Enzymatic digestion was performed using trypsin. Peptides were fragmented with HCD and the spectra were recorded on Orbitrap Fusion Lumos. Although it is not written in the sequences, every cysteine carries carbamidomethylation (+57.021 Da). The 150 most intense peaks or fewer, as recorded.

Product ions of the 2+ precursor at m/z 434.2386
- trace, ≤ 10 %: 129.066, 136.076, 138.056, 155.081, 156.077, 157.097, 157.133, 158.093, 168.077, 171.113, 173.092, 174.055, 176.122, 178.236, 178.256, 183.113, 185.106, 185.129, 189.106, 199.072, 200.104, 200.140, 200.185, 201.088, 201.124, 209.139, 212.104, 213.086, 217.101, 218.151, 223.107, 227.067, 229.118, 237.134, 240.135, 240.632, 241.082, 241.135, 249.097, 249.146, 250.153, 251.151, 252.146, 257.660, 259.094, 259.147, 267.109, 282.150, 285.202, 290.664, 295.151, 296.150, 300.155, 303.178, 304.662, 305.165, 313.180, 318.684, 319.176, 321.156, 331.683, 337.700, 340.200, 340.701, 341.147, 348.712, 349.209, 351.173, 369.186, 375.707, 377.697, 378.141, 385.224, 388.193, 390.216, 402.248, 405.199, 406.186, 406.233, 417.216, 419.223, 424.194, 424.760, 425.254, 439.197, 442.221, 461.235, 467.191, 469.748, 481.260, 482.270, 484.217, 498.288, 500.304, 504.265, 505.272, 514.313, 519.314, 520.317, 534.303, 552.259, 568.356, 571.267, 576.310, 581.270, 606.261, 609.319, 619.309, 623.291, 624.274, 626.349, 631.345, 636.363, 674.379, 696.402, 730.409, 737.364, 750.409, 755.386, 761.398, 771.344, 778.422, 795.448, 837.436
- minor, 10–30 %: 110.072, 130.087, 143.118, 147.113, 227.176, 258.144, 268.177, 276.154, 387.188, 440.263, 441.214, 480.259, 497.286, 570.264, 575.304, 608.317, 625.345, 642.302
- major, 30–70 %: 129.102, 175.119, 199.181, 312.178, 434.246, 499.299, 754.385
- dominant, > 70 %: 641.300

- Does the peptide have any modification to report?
  Negative.

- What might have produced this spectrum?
  ILAEEHR (99%)

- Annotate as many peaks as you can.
  175.119	y(1)
312.178	y(2)
570.264	y(4)
641.300	y(5)
321.156	y(5)(2+)
754.385	y(6)
377.697	y(6)(2+)
227.176	b(2)
158.093	y(1)-17
295.151	y(2)-17
424.194	y(3)-17
552.259	y(4)-18
623.291	y(5)-18
624.274	y(5)-17
737.364	y(6)-17
369.186	y(6)-17(2+)
199.181	a(2)
157.133	internal-LA-28
173.092	internal-AE-28
185.129	internal-LA
201.088	internal-AE
241.082	internal-EE-18
249.097	internal-EH-18
259.094	internal-EE
267.109	internal-EH
467.191	internal-AEEH
110.072	imm. H
176.122	y(1)+i
200.185	a(2)+i
313.180	y(2)+i
571.267	y(4)+i
642.302	y(5)+i
755.386	y(6)+i
Likely also present: KRPDQVAVEEK/3 at m/z 433.57, with y(1) 147.113, y(2) 276.154, b(2) 285.202, y(3) 405.199, b(4) 497.286, y(4) 504.265, y(5) 575.304, b(5) 625.345, b(7) 795.448